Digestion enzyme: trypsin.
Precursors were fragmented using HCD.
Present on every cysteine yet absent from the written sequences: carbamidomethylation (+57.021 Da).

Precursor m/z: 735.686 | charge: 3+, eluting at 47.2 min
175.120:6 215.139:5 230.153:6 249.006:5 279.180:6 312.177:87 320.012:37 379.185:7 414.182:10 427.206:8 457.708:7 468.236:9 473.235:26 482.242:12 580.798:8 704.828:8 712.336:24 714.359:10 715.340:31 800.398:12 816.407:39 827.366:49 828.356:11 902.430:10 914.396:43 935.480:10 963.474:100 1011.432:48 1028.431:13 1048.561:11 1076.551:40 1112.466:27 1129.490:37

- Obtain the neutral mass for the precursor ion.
  2204.036 Da, which is the difference m/z − 1.00728 multiplied by 3.

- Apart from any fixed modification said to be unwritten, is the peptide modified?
  Yes, namely deamidation on N14.

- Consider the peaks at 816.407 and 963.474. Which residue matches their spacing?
  Delta = 147.067; match: phenylalanine (F) (residue mass 147.068).

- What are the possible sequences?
  SGSRVPMTFITNSN(+0.98)GEVDHR, probability 99%

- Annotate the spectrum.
  963.474: b9 | 312.177: y2 | 827.366: y7 | 1011.432: y9-NH3 | 914.396: y8 | 1076.551: b10 | 816.407: b8 | 1129.490: y10 | 1112.466: y10-NH3 | 473.235: b9-H2O^2 | 712.336: y6 | 1028.431: y9 | 482.242: b9^2 | 1048.561: a10 | 935.480: a9 | 414.182: y7^2 | 427.206: y3 | 580.798: b11-NH3^2 | 457.708: y8^2 | 175.120: y1 | 215.139: internal-IT

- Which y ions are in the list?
  y1, y2, y3, y6, y7, y8, y9 and y10.

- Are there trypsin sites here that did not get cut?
  Yes, 1: after R4.